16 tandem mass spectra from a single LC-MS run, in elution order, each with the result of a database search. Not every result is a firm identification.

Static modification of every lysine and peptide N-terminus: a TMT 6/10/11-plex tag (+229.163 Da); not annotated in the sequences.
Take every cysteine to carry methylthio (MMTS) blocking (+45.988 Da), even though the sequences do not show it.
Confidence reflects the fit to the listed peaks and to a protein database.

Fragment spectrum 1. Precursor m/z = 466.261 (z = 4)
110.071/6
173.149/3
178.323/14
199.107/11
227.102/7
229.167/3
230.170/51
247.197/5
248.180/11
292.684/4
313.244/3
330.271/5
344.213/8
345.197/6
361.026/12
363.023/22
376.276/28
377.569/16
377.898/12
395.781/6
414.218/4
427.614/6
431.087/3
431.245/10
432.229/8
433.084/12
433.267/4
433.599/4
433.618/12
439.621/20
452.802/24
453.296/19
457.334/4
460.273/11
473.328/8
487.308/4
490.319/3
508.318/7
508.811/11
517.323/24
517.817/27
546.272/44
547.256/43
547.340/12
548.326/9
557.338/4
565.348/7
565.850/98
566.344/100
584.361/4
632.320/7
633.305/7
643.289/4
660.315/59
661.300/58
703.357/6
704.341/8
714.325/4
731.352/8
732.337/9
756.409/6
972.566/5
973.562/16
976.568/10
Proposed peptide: N[Deamidated]SDNAPEKGNK 40%; else NSDN[Deamidated]APEKGNK 30%; else NSDNAPEKGNK selected as M+1 20%
The 1 Da shift has two readings: isotope or deamidation.
Protein: Bridging integrator 1 (Bin1, A0AAQ4VMS1)
Peak labels, taking the likeliest candidate: tag ion at 230.170 | b1+ at 345.197 | y1+ at 376.276 | y6+++ at 377.569 | b2-H2O+ at 414.218 | b2+ at 432.229 | y4++ at 452.802 | y2+ at 490.319 | y5-H2O++ at 508.318 | y5-NH3++ at 508.811 | y5++ at 517.323 | b3+ at 547.256 | y3+ at 547.340 | y6-NH3++ at 557.338 | y6++ at 565.850 | PEK internal at 584.361 | a4+ at 633.305 | b4-H2O+ at 643.289 | b4+ at 661.300 | a5+ at 704.341 | b5-H2O+ at 714.325 | b5+ at 732.337

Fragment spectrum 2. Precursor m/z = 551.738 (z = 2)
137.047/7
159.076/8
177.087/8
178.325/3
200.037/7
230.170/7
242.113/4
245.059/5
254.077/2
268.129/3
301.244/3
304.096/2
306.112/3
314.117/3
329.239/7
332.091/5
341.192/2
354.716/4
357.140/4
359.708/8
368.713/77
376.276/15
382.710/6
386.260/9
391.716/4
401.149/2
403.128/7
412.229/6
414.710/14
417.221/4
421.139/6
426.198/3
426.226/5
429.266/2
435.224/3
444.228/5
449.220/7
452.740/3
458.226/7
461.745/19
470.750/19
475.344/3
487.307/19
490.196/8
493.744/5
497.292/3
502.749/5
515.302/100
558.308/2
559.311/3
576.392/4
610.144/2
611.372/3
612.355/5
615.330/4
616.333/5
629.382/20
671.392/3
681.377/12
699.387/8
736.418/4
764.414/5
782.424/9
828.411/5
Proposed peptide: VGEPS[Phospho]M[Oxidation]SA 95%
Theoretical neutral mass: 1101.4616 Da
Backbone bonds with an ion: 5 of 7
Protein: Alpha-actinin-3 (Actn3, O88990)
Order not shown by the fragments: S5-M6, S7-A8
Peak labels: y2-H2O+ at 159.076 | y2+ at 177.087 | tag ion at 230.170 | a1+ at 301.244 | y3-H2O+ at 306.112 | b1+ at 329.239 | b2+ at 386.260 | a3+ at 487.307 | y5-H3PO4+ at 490.196 | b3-H2O+ at 497.292 | p-H3PO4++ at 502.749 | b3+ at 515.302 | b4+ at 612.355 | b5-H3PO4+ at 681.377 | b6-H3PO4+ at 828.411

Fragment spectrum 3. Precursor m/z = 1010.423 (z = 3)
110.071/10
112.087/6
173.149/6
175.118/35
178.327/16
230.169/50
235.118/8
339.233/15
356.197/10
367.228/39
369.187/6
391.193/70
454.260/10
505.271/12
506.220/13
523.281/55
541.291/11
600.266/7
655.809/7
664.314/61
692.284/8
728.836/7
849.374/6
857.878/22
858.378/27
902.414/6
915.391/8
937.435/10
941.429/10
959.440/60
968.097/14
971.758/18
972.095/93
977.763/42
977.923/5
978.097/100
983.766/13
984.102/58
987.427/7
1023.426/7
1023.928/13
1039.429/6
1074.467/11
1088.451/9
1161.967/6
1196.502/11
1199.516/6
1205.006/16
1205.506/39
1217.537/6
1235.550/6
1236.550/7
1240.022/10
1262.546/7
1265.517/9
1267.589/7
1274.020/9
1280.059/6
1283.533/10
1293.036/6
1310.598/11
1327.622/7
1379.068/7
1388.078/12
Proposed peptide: HSS[Phospho]PHQSEDEEEPRDGPLGEDSER selected as M+1 65%; else HSSPHQ[Deamidated]S[Phospho]EDEEEPRDGPLGEDSER 20%; else HSSPHQS[Phospho]EDEEEPRDGPLGEDSER selected as M+1 10%
Protein: Glycogen [starch] synthase, muscle (Gys1, Q9Z1E4)
Peak labels, taking the likeliest candidate: immonium H at 110.071 | immonium R-NH3 at 112.087 | y1+ at 175.118 | tag ion at 230.169 | PH internal at 235.118 | a1+ at 339.233 | b1+ at 367.228 | PRD internal at 369.187 | y3+ at 391.193 | b2+ at 454.260 | y4+ at 506.220 | b3-H3PO4+ at 523.281 | y12++ at 664.314 | y6+ at 692.284 | y13++ at 728.836 | y15++ at 857.878 | y15++ 13C at 858.378 | y8+ at 902.414 | y16++ at 915.391 | y9-H2O+ at 941.429 | y9+ at 959.440 | y18++ at 1023.426 | y18++ 13C at 1023.928 | y10+ at 1074.467 | y12-NH3+ at 1310.598 | y12+ at 1327.622

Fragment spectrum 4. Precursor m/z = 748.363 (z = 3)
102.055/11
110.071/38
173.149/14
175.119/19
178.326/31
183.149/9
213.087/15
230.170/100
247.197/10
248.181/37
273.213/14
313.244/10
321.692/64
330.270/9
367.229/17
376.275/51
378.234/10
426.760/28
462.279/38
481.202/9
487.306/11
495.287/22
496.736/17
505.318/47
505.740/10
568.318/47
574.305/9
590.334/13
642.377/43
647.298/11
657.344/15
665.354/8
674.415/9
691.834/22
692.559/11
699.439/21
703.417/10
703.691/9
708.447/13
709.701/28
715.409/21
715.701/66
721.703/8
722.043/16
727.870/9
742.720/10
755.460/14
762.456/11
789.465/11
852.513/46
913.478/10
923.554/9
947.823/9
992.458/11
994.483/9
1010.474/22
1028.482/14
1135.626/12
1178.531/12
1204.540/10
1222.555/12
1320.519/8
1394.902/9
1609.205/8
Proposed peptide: HQT[Phospho]SESQ[Deamidated]PDAPLHEK 90%
Theoretical neutral mass: 2242.0673 Da
Backbone bonds with an ion: 9 of 14
Protein: A-kinase anchor protein 6 (Akap6, Q2VEB4)
Order not shown by the fragments: T3-Q7, P8-D9
Peak labels: immonium E at 102.055 | immonium H at 110.071 | PD internal at 213.087 | tag ion at 230.170 | y3++ at 321.692 | b1+ at 367.229 | y1+ at 376.275 | y4++ at 378.234 | y5++ at 426.760 | y6++ at 462.279 | b6-H2O++ at 481.202 | y2-H2O+ at 487.306 | b2+ at 495.287 | y2+ at 505.318 | b7-H3PO4++ at 505.740 | y8++ at 568.318 | y3+ at 642.377 | b10-H3PO4++ at 647.298 | b4-H3PO4+ at 665.354 | p-H3PO4+++ at 715.701 | y4+ at 755.460 | y5+ at 852.513 | y6+ at 923.554 | b7-H3PO4+ at 1010.474 | y8+ at 1135.626 | b9-H3PO4+ at 1222.555 | b9+ at 1320.519

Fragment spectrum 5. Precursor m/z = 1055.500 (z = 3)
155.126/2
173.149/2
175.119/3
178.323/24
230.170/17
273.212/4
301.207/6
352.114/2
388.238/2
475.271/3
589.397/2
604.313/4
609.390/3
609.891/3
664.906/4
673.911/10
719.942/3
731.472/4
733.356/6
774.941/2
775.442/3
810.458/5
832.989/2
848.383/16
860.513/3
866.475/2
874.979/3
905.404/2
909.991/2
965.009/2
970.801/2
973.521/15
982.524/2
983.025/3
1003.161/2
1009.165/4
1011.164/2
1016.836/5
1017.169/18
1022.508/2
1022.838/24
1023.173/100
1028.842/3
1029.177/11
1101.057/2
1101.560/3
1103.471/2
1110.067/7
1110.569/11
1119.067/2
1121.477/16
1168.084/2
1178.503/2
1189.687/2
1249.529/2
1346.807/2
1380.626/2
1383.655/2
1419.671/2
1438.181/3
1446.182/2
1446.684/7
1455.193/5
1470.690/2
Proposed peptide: ASSEEDGTN[Deamidated]GAS[Phospho]EASDEKEAAGKR 90%
Theoretical neutral mass: 3163.4763 Da
Backbone bonds with an ion: 19 of 23
Protein: Very-long-chain (3R)-3-hydroxyacyl-CoA dehydratase 1 (Hacd1, Q9QY80)
Order not shown by the fragments: T8-N9, S15-D16, G22-K23
Peak labels: y1+ at 175.119 | tag ion at 230.170 | a1+ at 273.212 | b1+ at 301.207 | b2+ at 388.238 | b3+ at 475.271 | y3+ at 589.397 | b4+ at 604.313 | y7++ at 609.390 | y7++ 13C at 609.891 | y8-H2O++ at 664.906 | y8++ at 673.911 | y5+ at 731.472 | b5+ at 733.356 | y10++ at 774.941 | y10++ 13C at 775.442 | y11++ at 810.458 | b6+ at 848.383 | y6+ at 860.513 | y12++ at 874.979 | b7+ at 905.404 | y15-H3PO4++ at 973.521 | y15++ at 1022.508 | p-H3PO4+++ at 1022.838 | b9-H2O+ at 1103.471 | y18-H3PO4++ at 1110.067 | y18-H3PO4++ 13C at 1110.569 | b9+ at 1121.477 | b10+ at 1178.503 | b11+ at 1249.529 | y8+ at 1346.807 | y22-NH3++ at 1380.626 | y23-H3PO4++ at 1383.655

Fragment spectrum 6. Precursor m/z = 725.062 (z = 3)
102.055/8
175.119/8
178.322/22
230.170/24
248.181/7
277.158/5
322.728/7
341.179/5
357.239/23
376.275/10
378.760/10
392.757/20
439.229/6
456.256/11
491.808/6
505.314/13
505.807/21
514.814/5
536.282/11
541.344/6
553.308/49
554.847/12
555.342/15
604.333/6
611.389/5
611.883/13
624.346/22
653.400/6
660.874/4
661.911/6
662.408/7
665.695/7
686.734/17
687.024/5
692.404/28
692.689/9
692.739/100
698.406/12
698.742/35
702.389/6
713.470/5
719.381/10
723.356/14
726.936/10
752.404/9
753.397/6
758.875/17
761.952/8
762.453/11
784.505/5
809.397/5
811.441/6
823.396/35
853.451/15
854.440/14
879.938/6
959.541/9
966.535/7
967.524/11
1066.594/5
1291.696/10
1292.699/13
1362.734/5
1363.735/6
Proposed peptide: KGS[Phospho]APQ[Deamidated]VLTQAPPPSR 55%; else KGS[Phospho]APQVLTQ[Deamidated]APPPSR 35%
Protein: Ubiquitin carboxyl-terminal hydrolase 2 (Usp2, O88623)
Peak labels, taking the likeliest candidate: y1+ at 175.119 | tag ion at 230.170 | y5++ at 277.158 | b2++ at 322.728 | b3-H3PO4++ at 357.239 | b4-H3PO4++ at 392.757 | y4-NH3+ at 439.229 | y4+ at 456.256 | b6-H3PO4++ at 505.807 | y5-NH3+ at 536.282 | y5+ at 553.308 | b7-H3PO4++ at 555.342 | b7++ at 604.333 | b8-H3PO4++ at 611.883 | y6+ at 624.346 | b8++ at 660.874 | b9-H3PO4++ at 662.408 | p-H3PO4+++ at 692.404 | b9-H2O++ at 702.389 | b3-H3PO4+ at 713.470 | p-NH3+++ at 719.381 | y7+ at 752.404 | b11-H3PO4++ at 761.952 | b11-H3PO4++ 13C at 762.453 | b4-H3PO4+ at 784.505 | b3+ at 811.441 | y8+ at 853.451 | y9+ at 966.535 | y12+ at 1291.696 | y12+ 13C at 1292.699 | y13+ at 1362.734 | y13+ 13C at 1363.735

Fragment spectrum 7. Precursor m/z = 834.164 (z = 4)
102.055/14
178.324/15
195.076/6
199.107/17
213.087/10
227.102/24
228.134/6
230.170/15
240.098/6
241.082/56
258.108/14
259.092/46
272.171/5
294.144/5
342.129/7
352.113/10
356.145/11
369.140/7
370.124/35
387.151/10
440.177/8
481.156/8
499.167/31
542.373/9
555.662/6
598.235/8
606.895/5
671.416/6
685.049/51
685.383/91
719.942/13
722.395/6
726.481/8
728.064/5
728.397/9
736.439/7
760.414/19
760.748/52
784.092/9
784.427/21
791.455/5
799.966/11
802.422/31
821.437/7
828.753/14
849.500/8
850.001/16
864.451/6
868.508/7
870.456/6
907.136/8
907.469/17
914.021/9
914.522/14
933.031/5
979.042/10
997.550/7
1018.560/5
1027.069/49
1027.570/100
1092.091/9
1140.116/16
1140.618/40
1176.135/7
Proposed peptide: SDEETEQVEEEAQEEEEKPRPK selected as M+1 30%; else SDEETEQVEEEAQ[Deamidated]EEEEKPRPK 15%; else SDEETEQ[Deamidated]VEEEAQEEEEKPRPK 15%
The 1 Da shift has two readings: isotope or deamidation.
Peak labels, taking the likeliest candidate: immonium E at 102.055 | tag ion at 230.170 | y5++ at 542.373 | y6++ at 606.895 | y7++ at 671.416 | y4+ at 726.481 | y9-H2O++ at 791.455

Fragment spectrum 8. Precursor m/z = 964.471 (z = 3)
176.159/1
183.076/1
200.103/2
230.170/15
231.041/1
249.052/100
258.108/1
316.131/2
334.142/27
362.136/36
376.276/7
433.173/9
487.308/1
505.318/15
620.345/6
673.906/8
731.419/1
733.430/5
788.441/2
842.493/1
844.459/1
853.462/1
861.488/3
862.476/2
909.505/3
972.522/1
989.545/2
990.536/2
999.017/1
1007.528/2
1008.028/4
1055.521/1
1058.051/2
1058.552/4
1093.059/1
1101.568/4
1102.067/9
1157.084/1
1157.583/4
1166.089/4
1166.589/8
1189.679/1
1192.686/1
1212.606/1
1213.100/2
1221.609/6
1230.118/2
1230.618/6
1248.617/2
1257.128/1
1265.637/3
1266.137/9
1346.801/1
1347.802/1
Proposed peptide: AQES[Phospho]TM[Oxidation]DVENDKQQLDEK 55%; else AQEST[Phospho]M[Oxidation]DVENDKQQLDEK 45%
These differ only in where the modification sits.
Protein: Myosin-1 (Myh1, Q5SX40)
Peak labels, taking the likeliest candidate: tag ion at 230.170 | y1+ at 376.276 | y2-H2O+ at 487.308 | y2+ at 505.318 | y3+ at 620.345 | y7++ at 673.906 | y8++ at 731.419 | y4+ at 733.430 | y9++ at 788.441 | y5-NH3+ at 844.459 | y5+ at 861.488 | y6-NH3+ at 972.522 | y6+ at 989.545 | y7+ at 1346.801 | y7+ 13C at 1347.802

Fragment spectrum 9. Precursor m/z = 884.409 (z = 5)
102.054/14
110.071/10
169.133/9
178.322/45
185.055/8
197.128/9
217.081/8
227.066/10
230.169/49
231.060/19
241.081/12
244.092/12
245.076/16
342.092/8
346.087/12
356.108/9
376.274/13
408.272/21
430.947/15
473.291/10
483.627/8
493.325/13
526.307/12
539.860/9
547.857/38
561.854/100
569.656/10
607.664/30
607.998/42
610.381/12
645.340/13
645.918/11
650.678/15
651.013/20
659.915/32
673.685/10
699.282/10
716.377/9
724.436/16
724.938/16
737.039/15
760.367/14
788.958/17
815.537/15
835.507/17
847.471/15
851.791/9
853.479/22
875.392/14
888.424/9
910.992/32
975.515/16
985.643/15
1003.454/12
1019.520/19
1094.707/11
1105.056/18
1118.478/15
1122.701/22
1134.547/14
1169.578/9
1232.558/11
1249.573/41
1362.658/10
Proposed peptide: LKDLGHPVEEEDESGDQEDDDDEIDDGDKDQDI selected as M+1 90%; else LKDLGHPVEEEDESGDQ[Deamidated]EDDDDEIDDGDKDQDI 5%
The 1 Da shift has two readings: isotope or deamidation.
Theoretical neutral mass: 4415.9981 Da
Backbone bonds with an ion: 16 of 32
Protein: General vesicular transport factor p115 (Uso1, Q9Z1Z0)
Order not shown by the fragments: L1-D3, L4-G5, S14-D16, Q17-E23, G27-D28, K29-I33
Peak labels, taking the likeliest candidate: immonium E at 102.054 | immonium H at 110.071 | PV-CO internal at 169.133 | PV internal at 197.128 | ES internal at 217.081 | ED-H2O internal at 227.066 | tag ion at 230.169 | DD internal at 231.060 | DQ internal at 244.092 | ED internal at 245.076 | DDD internal at 346.087 | b3++ at 408.272 | KD internal at 473.291 | b5++ at 493.325 | b10+++ at 526.307 | b6++ at 561.854 | b12+++ at 607.664 | b12+++ 13C at 607.998 | b7++ at 610.381 | DGDK internal at 645.340 | b13+++ at 650.678 | b13+++ 13C at 651.013 | b8++ at 659.915 | PVEEED internal at 699.282 | DKDQ internal at 716.377 | b9++ at 724.436 | b9++ 13C at 724.938 | b16+++ at 737.039 | b10++ at 788.958 | b3+ at 815.537 | y5+ at 847.471 | b11++ at 853.479 | b12++ at 910.992 | b13++ at 975.515 | b5+ at 985.643 | y7+ at 1019.520 | a6+ at 1094.707 | b16++ at 1105.056 | b6+ at 1122.701 | y8+ at 1134.547 | y9+ at 1249.573 | y10+ at 1362.658

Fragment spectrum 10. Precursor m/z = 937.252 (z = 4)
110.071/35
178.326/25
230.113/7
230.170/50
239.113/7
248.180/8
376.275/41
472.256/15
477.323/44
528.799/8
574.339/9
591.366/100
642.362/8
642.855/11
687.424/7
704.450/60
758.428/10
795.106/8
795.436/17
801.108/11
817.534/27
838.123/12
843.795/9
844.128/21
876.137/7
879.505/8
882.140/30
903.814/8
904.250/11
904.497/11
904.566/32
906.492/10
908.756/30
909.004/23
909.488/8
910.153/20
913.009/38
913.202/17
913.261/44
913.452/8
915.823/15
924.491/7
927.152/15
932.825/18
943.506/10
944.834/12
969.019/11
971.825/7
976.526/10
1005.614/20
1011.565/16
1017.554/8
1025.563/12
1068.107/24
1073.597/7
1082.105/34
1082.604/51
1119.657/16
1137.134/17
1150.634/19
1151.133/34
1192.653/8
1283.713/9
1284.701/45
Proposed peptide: RVAEQ[Deamidated]ELLDAS[Phospho]ERVQLLHTQNTSLINTK 90%
Theoretical neutral mass: 3744.9817 Da
Backbone bonds with an ion: 11 of 27
Protein: Myosin-4 (Myh4, Q5SX39)
Order not shown by the fragments: R1-E6, L8-D9, A10-Q20
Peak labels: immonium H at 110.071 | TQ internal at 230.113 | tag ion at 230.170 | HT internal at 239.113 | y1+ at 376.275 | b6++ at 472.256 | y2+ at 477.323 | b7++ at 528.799 | y3-NH3+ at 574.339 | y3+ at 591.366 | b9++ at 642.855 | y4-NH3+ at 687.424 | y4+ at 704.450 | y5+ at 817.534 | y6+ at 904.566 | b6+ at 943.506 | b15-H3PO4++ at 969.019 | y7+ at 1005.614 | b16-H3PO4++ at 1025.563 | b17-H3PO4++ at 1082.105 | b17-H3PO4++ 13C at 1082.604 | y8+ at 1119.657 | b18-H3PO4++ at 1150.634 | b18-H3PO4++ 13C at 1151.133 | b9+ at 1284.701

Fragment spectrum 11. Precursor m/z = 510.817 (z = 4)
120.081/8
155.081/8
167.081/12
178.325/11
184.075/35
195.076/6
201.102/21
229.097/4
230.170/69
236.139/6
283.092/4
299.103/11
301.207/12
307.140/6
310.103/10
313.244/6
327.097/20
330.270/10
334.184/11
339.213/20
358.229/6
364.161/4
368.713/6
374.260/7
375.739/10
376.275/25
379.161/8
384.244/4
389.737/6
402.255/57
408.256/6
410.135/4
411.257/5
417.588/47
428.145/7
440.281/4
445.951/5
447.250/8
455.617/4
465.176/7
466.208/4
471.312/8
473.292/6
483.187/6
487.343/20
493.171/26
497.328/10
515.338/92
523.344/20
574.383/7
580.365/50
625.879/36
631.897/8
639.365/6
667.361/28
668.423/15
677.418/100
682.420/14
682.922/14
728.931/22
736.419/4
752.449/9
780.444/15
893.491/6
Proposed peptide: ATLPS[Dehydrated]PDKLPGFK 85%
Theoretical neutral mass: 2039.2388 Da
Backbone bonds with an ion: 10 of 12
Protein: Ubiquitin-like modifier-activating enzyme 1 (Uba1, Q02053)
Order not shown by the fragments: P4-P6
Peak labels: immonium F at 120.081 | PG internal at 155.081 | PS[Dehydrated] internal at 167.081 | tag ion at 230.170 | b1+ at 301.207 | y4++ at 339.213 | a2+ at 374.260 | y1+ at 376.275 | PS[Dehydrated]PD internal at 379.161 | b2-H2O+ at 384.244 | b2+ at 402.255 | DK internal at 473.292 | a3+ at 487.343 | b3-H2O+ at 497.328 | b3+ at 515.338 | y2+ at 523.344 | y6++ at 574.383 | y3+ at 580.365 | b8++ at 625.879 | y7++ at 631.897 | S[Dehydrated]PDK internal at 639.365 | y4+ at 677.418 | b9++ at 682.420 | b9++ 13C at 682.922 | PS[Dehydrated]PDK internal at 736.419 | b7+ at 893.491

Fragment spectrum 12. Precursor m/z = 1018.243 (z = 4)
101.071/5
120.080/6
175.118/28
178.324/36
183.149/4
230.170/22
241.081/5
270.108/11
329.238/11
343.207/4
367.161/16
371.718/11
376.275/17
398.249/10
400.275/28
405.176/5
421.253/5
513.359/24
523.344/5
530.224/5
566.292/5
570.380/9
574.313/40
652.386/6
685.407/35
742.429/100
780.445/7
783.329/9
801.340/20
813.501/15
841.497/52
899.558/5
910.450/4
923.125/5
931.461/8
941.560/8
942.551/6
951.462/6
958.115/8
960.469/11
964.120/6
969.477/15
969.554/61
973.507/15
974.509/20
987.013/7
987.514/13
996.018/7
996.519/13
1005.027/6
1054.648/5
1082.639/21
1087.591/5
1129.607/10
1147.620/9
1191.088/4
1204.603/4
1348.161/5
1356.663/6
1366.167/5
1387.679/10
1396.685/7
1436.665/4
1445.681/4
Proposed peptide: VALGDGVQLPPGDY[Phospho]STT[Phospho]PGGTLFSTTPGGTRIIYDR selected as M+1 10%; else VALGDGVQLPPGDYSTT[Phospho]PGGTLFSTT[Phospho]PGGTRIIYDR selected as M+1 10%; else VALGDGVQLPPGDYS[Phospho]TT[Phospho]PGGTLFSTTPGGTRIIYDR selected as M+1 10%; else VALGDGVQLPPGDY[Phospho]STTPGGTLFSTT[Phospho]PGGTRIIYDR selected as M+1 5%
These differ only in where the modification sits.
Peak labels, taking the likeliest candidate: immonium Q at 101.071 | immonium F at 120.080 | y1+ at 175.118 | tag ion at 230.170 | PGD internal at 270.108 | b1+ at 329.238 | PPGD internal at 367.161 | b2+ at 400.275 | b3+ at 513.359 | y4+ at 566.292 | b4+ at 570.380 | y10++ at 574.313 | b5+ at 685.407 | b6+ at 742.429 | a7+ at 813.501 | b7+ at 841.497 | a8+ at 941.560 | b8+ at 969.554 | y19-H2O++ at 996.018 | y19-NH3++ at 996.519 | y19++ at 1005.027 | a9+ at 1054.648 | b9+ at 1082.639 | y10-H2O+ at 1129.607 | y10+ at 1147.620

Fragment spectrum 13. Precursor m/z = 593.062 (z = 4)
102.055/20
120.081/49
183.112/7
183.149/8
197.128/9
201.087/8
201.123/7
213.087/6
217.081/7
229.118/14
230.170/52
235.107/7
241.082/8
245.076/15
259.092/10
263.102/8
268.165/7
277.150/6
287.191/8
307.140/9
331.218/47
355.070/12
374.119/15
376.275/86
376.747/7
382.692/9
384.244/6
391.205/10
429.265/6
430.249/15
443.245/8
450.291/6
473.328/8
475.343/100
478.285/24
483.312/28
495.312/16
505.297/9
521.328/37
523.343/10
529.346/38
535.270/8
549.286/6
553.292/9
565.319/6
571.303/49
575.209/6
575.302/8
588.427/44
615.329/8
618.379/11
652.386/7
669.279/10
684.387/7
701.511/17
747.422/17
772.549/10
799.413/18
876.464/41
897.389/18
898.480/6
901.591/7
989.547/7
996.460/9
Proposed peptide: GSS[Phospho]QLDVNEEVEALIVK selected as M+1 40%; else GS[Phospho]SQLDVN[Deamidated]EEVEALIVK 30%; else GS[Phospho]SQLDVNEEVEALIVK selected as M+1 30%
Protein: Multidrug resistance-associated protein 1 (Abcc1, O35379)
Peak labels, taking the likeliest candidate: immonium E at 102.055 | tag ion at 230.170 | b1+ at 287.191 | y1+ at 376.275 | b3-H3PO4+ at 443.245 | y2+ at 475.343 | b4-H3PO4+ at 571.303 | y3+ at 588.427 | b4+ at 669.279 | b5-H3PO4+ at 684.387 | y4+ at 701.511 | y5+ at 772.549 | b6-H3PO4+ at 799.413 | b6+ at 897.389 | b7-H3PO4+ at 898.480 | y6+ at 901.591 | b7+ at 996.460

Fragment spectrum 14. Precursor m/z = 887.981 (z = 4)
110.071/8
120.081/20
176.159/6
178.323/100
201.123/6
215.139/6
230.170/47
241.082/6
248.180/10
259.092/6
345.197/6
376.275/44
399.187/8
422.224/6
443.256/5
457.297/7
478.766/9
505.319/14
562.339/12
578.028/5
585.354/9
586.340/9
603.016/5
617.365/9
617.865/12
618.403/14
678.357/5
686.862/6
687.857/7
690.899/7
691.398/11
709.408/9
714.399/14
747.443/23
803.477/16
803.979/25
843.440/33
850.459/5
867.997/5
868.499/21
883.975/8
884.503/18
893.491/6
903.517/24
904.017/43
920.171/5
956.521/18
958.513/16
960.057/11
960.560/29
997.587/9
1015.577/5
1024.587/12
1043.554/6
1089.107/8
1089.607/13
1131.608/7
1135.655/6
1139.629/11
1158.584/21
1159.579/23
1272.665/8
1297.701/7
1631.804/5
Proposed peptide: NLQEEISDLTEQIAETGKN[Deamidated]LQEVEK selected as M+2 50%; else NLQEEISDLTEQIAETGKNLQ[Deamidated]EVEK selected as M+2 25%; else NLQEEISDLTEQIAETGKNLQEVEK selected as M+3 15%
The 1 Da shift has two readings: isotope or deamidation.
Protein: Myosin, heavy polypeptide 13, skeletal muscle (Myh13, B1AR69)
Peak labels, taking the likeliest candidate: tag ion at 230.170 | y1+ at 376.275 | b2+ at 457.297 | y2+ at 505.319 | b3+ at 585.354 | b4+ at 714.399 | b5+ at 843.440 | b6+ at 956.521 | b7+ at 1043.554 | y7+ at 1089.607 | b8+ at 1158.584 | b8+ 13C at 1159.579

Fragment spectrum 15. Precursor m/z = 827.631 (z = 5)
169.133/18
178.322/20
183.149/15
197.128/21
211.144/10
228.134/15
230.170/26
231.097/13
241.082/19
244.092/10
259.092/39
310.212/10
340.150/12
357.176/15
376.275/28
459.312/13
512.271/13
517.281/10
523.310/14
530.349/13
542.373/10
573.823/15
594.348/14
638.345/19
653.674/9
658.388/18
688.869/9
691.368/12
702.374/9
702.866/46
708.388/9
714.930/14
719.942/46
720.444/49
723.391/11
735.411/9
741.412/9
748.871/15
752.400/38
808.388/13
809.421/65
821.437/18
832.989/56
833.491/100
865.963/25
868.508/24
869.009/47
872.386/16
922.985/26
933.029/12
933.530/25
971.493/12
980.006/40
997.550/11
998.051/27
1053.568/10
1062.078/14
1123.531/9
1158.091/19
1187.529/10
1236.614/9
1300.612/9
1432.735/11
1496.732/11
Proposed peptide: SN[Deamidated]DKELEEVNLNNIQDIPIPVLSDLCEAM[Oxidation]K 95%
Theoretical neutral mass: 4133.1191 Da
Backbone bonds with an ion: 18 of 29
Protein: Tropomodulin-4 (Tmod4, Q9JLH8)
Order not shown by the fragments: S1-E5, I14-D16, I17-I19, P20-V21, S23-L25
Peak labels: tag ion at 230.170 | IPV internal at 310.212 | IQD internal at 357.176 | y1+ at 376.275 | y2-CH4SO+ at 459.312 | PVLSD internal at 512.271 | b5++ at 517.281 | y2+ at 523.310 | y3-CH4SO+ at 530.349 | b6++ at 573.823 | y3+ at 594.348 | b7++ at 638.345 | b8++ at 702.866 | y4+ at 723.391 | y11++ at 748.871 | b9++ at 752.400 | y5-CH4SO+ at 808.388 | b10++ at 809.421 | b11++ at 865.963 | y5+ at 872.386 | b12++ at 922.985 | b13-NH3++ at 971.493 | b13++ at 980.006 | y8-CH4SO+ at 1123.531 | b16++ at 1158.091 | y8+ at 1187.529 | y9-CH4SO+ at 1236.614 | y9+ at 1300.612 | y11-CH4SO+ at 1432.735 | y11+ at 1496.732

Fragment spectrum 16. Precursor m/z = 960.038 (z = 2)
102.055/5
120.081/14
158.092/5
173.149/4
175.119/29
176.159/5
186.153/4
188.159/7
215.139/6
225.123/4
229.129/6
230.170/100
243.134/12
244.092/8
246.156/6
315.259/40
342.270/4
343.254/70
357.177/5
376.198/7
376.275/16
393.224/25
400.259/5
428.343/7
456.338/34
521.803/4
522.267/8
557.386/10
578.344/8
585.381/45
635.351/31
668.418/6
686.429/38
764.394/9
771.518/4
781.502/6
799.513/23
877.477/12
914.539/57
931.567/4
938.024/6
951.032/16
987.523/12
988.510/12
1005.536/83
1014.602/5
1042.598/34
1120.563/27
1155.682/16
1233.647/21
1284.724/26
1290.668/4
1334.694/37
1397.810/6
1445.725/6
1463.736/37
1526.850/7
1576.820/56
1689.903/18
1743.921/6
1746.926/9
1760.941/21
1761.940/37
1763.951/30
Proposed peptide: LLETIDQLQ[Deamidated]LEFAR 99%
Theoretical neutral mass: 1918.0614 Da
Backbone bonds with an ion: 13 of 13
Protein: Alpha-actinin-3 (Actn3, O88990)
Order not shown by the fragments: none
Peak labels: immonium E at 102.055 | immonium F at 120.081 | y1-NH3+ at 158.092 | y1+ at 175.119 | TI internal at 215.139 | LE-H2O internal at 225.123 | y2-NH3+ at 229.129 | tag ion at 230.170 | LE internal at 243.134 | DQ internal at 244.092 | y2+ at 246.156 | a1+ at 315.259 | b1+ at 343.254 | IDQ internal at 357.177 | y3-NH3+ at 376.198 | y3+ at 393.224 | a2+ at 428.343 | b2+ at 456.338 | y4+ at 522.267 | a3+ at 557.386 | b3+ at 585.381 | y5+ at 635.351 | b4-H2O+ at 668.418 | b4+ at 686.429 | y6+ at 764.394 | a5+ at 771.518 | b5-H2O+ at 781.502 | b5+ at 799.513 | y7+ at 877.477 | b6+ at 914.539 | p-H2O++ at 951.032 | y8-H2O+ at 987.523 | y8-NH3+ at 988.510 | y8+ at 1005.536 | a7+ at 1014.602 | b7+ at 1042.598 | y9+ at 1120.563 | b8+ at 1155.682 | y10+ at 1233.647 | b9+ at 1284.724 | y11+ at 1334.694 | b10+ at 1397.810 | y12-H2O+ at 1445.725 | y12+ at 1463.736 | b11+ at 1526.850 | y13+ at 1576.820

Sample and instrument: Derived from Mus musculus. Recorded for this sample: strain: C57BL/6J; material: quadriceps muscle; extract: TiO2 phosphopeptide enrichment (acetyl-lysine flow-through); sex: female; mixed groups: young, aged, aged + Corylin, pooled reference. Proteolysis was carried out with trypsin. The instrument in this experiment was Orbitrap Fusion Lumos.